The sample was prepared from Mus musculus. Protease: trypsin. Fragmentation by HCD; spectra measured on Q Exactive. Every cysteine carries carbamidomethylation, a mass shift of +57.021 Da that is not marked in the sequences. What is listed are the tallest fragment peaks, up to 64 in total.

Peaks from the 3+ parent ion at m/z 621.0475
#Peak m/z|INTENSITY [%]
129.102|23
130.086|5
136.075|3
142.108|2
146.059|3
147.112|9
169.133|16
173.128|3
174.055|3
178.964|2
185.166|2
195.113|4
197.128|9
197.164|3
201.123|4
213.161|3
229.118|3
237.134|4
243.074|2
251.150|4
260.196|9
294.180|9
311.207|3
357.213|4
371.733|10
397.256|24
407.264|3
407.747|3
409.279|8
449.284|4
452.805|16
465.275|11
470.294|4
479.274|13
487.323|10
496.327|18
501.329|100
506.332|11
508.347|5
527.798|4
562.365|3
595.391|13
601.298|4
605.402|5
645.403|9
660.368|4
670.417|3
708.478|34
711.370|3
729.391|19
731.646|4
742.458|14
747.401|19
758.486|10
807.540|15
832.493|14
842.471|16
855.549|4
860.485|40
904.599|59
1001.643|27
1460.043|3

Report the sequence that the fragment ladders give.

The precursor m/z of 621.0475 at charge 3+ translates to a neutral mass of 1860.121 Da.

Beginning at water plus a proton (19.018), read the y ions from the C-terminus:
y1 147.112: +128.094 = K
y2 260.196: +113.084 = L/I
y3 397.256: +137.060 = H
y4 496.327: +99.071 = V
y5 595.391: +99.064 = V
y6 708.478: +113.087 = L/I
y7 807.540: +99.062 = V
y8 904.599: +97.059 = P
y9 1001.643: +97.044 = P
Delta (MH+ - last y): 859.48 = residues not identified by this step

b series, N-terminal end first, starting from the mass of a proton (1.007):
b? 357.213: +356.206 = residues not identified by this step
b? 470.294: +113.081 = L/I
b? 660.368: +190.074 = W(+3.99)
b? 747.401: +87.033 = S
b? 860.485: +113.084 = L/I

So far the sequence reads <356.206>LW(kyn)SLPPVLVVHLK, with masses in place of the unread parts. Read L as L or I.

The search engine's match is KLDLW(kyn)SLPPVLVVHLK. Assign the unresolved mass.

356.206 Da is KLD, whose residues add up to 356.206.
Peptide mass: 1860.124 Da (calculated).

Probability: 0.90
Fragment assignments:
| m/z | ion |
|---|---|
| 147.11 | y1 |
| 260.20 | y2 |
| 397.26 | y3 |
| 496.33 | y4 |
| 595.39 | y5 |
| 708.48 | y6 |
| 807.54 | y7 |
| 904.60 | y8 |
| 452.81 | y8(2+) |
| 1001.64 | y9 |
| 501.33 | y9(2+) |
| 357.21 | b3 |
| 470.29 | b4 |
| 660.37 | b5 |
| 747.40 | b6 |
| 860.49 | b7 |
| 479.27 | b8(2+) |
| 527.80 | b9(2+) |
| 129.10 | y1-H2O |
| 130.09 | y1-NH3 |
| 729.39 | b6-H2O |
| 842.47 | b7-H2O |
| 832.49 | a7 |
| 169.13 | internal PV-CO |
| 173.13 | internal SL-CO |
| 185.17 | internal VL-CO |
| 195.11 | internal PP |
| 197.13 | internal PV |
| 201.12 | internal SL |
| 213.16 | internal VL |
| 229.12 | internal LD |
| 237.13 | internal VH |
| 251.15 | internal HL |
| 294.18 | internal PPV |
| 407.26 | internal LPPV |
| 409.28 | internal PVLV |
| 449.28 | internal LVVH |
| 506.33 | internal PPVLV |
| 508.35 | internal PVLVV |
| 605.40 | internal PPVLVV |
| 645.40 | internal PVLVVH |